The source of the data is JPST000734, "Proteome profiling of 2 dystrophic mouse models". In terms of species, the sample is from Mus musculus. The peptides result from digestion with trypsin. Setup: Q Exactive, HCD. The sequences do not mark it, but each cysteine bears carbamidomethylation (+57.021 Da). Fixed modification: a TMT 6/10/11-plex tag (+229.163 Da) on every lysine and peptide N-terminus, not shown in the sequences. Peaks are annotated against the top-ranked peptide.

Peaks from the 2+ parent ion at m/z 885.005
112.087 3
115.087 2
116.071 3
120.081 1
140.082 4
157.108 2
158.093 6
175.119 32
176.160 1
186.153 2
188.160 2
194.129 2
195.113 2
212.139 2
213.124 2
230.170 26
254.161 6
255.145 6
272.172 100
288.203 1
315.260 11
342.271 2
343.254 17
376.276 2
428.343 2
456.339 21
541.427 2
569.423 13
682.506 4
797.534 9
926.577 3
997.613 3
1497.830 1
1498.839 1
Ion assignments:
112.087 immonium R-NH3
157.108 y1-H2O
158.093 y1-NH3
175.119 y1
230.170 whole tag
254.161 y2-H2O
255.145 y2-NH3
272.172 y2
315.260 a1
343.254 b1
428.343 a2
456.339 b2
541.427 a3
569.423 b3
682.506 b4
797.534 b5
926.577 b6
997.613 b7
1497.830 b12
1498.839 b12 iso1
Proposed peptides: {"ILIIDEATANVDPR": 0.99}
Share of listed intensity explained: 91%
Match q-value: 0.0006
Organism: Mus musculus
Neutral mass: 1767.995 Da